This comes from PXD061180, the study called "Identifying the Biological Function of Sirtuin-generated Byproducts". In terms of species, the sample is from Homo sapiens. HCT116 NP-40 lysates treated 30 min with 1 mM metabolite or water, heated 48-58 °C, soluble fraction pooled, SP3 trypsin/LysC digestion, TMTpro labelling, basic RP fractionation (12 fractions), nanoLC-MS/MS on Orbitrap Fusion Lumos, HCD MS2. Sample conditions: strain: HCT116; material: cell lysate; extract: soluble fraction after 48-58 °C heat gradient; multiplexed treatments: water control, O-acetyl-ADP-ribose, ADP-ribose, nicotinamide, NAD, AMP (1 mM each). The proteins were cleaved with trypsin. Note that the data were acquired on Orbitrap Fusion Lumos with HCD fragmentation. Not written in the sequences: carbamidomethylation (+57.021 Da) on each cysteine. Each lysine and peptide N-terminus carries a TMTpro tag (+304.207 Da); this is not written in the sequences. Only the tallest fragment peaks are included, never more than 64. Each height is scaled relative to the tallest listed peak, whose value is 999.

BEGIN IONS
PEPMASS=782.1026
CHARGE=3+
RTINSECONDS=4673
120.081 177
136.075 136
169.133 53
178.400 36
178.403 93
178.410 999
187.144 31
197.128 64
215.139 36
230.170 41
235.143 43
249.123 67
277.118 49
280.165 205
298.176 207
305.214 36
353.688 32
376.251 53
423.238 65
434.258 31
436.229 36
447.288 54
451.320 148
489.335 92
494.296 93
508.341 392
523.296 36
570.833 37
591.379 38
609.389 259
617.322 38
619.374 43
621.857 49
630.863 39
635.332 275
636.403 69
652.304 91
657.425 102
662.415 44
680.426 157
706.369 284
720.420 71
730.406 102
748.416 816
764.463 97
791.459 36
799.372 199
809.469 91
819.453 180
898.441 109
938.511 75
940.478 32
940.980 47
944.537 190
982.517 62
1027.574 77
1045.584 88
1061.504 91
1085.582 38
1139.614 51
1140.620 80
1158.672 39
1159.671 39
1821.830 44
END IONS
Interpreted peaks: 451.320 y_1 +K, 508.341 y_2 +G, 609.389 y_3 +T, 680.426 y_4 +A, 809.469 y_5 +E, 938.511 y_6 +Q[Deamidated], 1085.582 y_7 +F, 434.258 b_1 +E, 635.332 b_4 +GGS, 748.416 b_5 +I, 944.537 b_7 +PV, 1045.584 b_8 +T, 1158.672 b_9 +L, 591.379 y_3-H2O, 662.415 y_4-H2O, 791.459 y_5-H2O, 617.322 b_4-H2O, 730.406 b_5-H2O, 1027.574 b_8-H2O, 720.420 a_5, 169.133 internal-PV-CO, 187.144 internal-TL-CO, 197.128 internal-PV, 215.139 internal-TL, 249.123 internal-TF, 277.118 internal-FQ[Deamidated], 280.165 internal-SIP-H2O, 298.176 internal-SIP, 120.081 imm F, 305.214 tag ion, 1159.671 b_9 isotope
Candidate: EGGSIPVTLTFQ[Deamidated]EATGK (confidence 99%)
Molecular formula: C92[13C]14H172N20[15N]4O34
Calculated mass: 2343.2819 Da
Error: +1.7 ppm
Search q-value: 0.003
Protein: Cytosolic non-specific dipeptidase (CNDP2, Q96KP4)
Protein positions: 414-430
Residues whose order the peaks leave open: G2-S4, P6-V7